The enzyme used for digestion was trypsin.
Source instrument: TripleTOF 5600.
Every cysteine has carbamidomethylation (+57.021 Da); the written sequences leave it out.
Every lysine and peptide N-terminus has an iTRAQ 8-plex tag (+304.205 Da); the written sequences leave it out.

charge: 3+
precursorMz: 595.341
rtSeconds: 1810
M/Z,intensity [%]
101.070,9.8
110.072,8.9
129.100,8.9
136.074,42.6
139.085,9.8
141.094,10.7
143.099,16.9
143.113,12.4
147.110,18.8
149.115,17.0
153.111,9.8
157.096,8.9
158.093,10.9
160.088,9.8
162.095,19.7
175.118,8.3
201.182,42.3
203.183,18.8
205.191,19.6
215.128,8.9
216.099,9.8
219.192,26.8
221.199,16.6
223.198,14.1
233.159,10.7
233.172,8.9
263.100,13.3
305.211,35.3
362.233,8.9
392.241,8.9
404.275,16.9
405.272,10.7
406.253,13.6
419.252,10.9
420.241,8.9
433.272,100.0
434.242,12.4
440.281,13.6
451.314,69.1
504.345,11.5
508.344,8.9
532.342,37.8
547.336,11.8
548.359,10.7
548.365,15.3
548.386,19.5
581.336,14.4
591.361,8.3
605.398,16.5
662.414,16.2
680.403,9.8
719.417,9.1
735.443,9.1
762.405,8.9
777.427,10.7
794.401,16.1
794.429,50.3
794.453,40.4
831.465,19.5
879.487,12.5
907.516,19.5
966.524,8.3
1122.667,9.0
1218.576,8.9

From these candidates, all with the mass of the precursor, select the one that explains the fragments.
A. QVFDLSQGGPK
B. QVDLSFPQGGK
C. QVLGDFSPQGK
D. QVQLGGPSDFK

Best fit: A

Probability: 0.99
Labelled peaks: 101.070 immonium Q, 305.211 whole tag, 405.272 a1, 433.272 b1, 451.314 y1, 504.345 a2, 532.342 b2, 548.365 y2, 605.398 y3, 662.414 y4, 794.429 b4, 907.516 b5